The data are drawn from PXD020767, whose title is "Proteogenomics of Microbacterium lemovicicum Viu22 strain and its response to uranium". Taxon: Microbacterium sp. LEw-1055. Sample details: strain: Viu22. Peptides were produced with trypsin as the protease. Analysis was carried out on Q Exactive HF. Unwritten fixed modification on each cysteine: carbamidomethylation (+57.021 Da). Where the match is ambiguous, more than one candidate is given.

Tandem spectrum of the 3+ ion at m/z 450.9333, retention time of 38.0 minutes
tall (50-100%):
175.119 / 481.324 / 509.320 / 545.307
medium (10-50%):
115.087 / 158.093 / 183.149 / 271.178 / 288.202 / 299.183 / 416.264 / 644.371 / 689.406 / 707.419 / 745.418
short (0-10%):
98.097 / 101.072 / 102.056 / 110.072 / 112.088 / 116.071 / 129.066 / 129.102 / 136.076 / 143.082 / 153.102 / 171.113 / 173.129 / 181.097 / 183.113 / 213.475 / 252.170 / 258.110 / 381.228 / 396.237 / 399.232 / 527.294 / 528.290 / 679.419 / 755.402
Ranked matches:
1. AARPLPTVEQIR | 0.99
Chemical formula: C59H103N19O17; Mass error: +0.1 ppm; Matched intensity: 83%; Neutral mass: 1349.778 Da
Assigned peaks: Q immonium 101.07, E immonium 102.06, R-17 immonium 112.09, a_2 115.09, b_2 143.08, y_1-17 158.09, y_1 175.12, internal EQ 258.11, y_2-17 271.18, y_2 288.20, b_3 299.18, b_4 396.24, y_3-17 399.23, y_3 416.26, a_5 481.32, b_5 509.32, y_4-18 527.29, y_4 545.31, y_5 644.37, b_7-18 689.41, b_7 707.42, y_6 745.42